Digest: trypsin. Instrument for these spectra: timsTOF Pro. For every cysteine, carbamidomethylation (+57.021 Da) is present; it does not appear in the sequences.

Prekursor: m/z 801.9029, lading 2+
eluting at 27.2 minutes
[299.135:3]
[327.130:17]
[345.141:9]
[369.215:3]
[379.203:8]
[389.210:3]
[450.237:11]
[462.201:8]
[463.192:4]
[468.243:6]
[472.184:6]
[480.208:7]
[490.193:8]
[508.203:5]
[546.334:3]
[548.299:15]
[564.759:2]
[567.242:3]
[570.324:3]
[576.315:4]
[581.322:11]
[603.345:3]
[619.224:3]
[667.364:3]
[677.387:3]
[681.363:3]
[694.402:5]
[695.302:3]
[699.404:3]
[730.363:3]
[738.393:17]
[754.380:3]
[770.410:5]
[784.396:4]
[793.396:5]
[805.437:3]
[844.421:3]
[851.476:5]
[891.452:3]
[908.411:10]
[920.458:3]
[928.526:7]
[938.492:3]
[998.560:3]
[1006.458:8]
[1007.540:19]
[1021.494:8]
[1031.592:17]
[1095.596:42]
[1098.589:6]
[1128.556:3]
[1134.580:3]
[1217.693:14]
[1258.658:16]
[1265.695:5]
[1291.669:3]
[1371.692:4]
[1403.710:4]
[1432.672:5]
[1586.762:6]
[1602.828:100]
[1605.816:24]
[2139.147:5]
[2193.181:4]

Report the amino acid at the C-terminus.
Lysine (K).

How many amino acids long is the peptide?
13 residues in total.

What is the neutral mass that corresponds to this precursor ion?
1601.791 Da. Working: subtract the proton mass 1.00728 from the m/z, then multiply by 2.

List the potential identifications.
ENTYPFLAM[Oxidation]IM[Oxidation]LK
Est. probability: 0.99
Other candidates: n/a

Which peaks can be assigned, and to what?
{"327.130": "b3-H2O", "345.141": "b3", "480.208": "a4", "490.193": "b4-H2O", "508.203": "b4", "548.299": "y9(2+)", "667.364": "y5", "738.393": "y6", "793.396": "parent-NH3(2+)", "851.476": "y7", "998.560": "y8", "1031.592": "y9-CH4SO", "1095.596": "y9", "1258.658": "y10"}

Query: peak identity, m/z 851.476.
The signal at m/z 851.476 corresponds to y7, namely the last 7 residues (LAMIMLK), charge 1+.

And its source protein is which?
FAS-associated factor 2 (Faf2, Q3TDN2), residues 227 to 239.

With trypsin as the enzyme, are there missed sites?
No missed cleavages.

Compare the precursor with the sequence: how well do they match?
The theoretical m/z is 801.8989, which gives an error of +4.9 ppm.